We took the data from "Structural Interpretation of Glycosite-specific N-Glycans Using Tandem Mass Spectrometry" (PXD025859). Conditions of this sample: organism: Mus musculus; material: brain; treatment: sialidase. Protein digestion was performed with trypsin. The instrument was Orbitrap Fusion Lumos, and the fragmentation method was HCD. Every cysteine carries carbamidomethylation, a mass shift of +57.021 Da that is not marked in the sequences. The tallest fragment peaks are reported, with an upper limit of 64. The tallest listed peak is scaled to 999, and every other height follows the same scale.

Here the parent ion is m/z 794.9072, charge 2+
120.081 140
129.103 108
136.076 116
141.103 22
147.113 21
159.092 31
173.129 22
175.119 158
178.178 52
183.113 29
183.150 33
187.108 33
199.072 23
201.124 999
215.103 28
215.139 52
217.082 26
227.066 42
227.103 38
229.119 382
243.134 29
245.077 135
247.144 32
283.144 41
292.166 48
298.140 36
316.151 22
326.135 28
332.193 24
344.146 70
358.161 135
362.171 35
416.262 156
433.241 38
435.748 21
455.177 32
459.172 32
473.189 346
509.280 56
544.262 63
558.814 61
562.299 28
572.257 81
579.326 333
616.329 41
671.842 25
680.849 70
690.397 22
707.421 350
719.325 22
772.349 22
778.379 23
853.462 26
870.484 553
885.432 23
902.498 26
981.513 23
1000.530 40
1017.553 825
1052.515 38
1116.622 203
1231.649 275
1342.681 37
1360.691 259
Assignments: 120.081 F immonium, 136.076 Y immonium, 175.119 y1, 187.108 internal DV-CO, 201.124 a2, 215.103 internal DV, 215.139 internal IE-CO, 217.082 internal ED-CO, 227.066 internal ED-H2O, 229.119 b2, 243.134 internal IE, 245.077 internal ED, 247.144 internal VF, 292.166 internal YK, 326.135 internal EDV-H2O, 344.146 internal EDV, 358.161 b3, 362.171 internal DVF, 416.262 y4, 435.748 y7^2, 455.177 b4-H2O, 473.189 b4, 509.280 y8^2, 544.262 a5, 558.814 y9^2, 562.299 y5-NH3, 572.257 b5, 579.326 y5, 616.329 y10^2, 671.842 y11-H2O^2, 680.849 y11^2, 690.397 y6-NH3, 707.421 y6, 719.325 b6, 853.462 y7-NH3, 870.484 y7, 1000.530 y8-NH3, 1017.553 y8, 1116.622 y9, 1231.649 y10, 1342.681 y11-H2O, 1360.691 y11
Proposed sequence: DIEDVFYKYGAIR, very high
Modified residues: none
Calculated mass: 1587.7933 Da
Mass error: +4.1 ppm
Share of listed intensity explained: 90%
Bond coverage: 9 of 12
Order taken from the database: D1-I2, G10-I12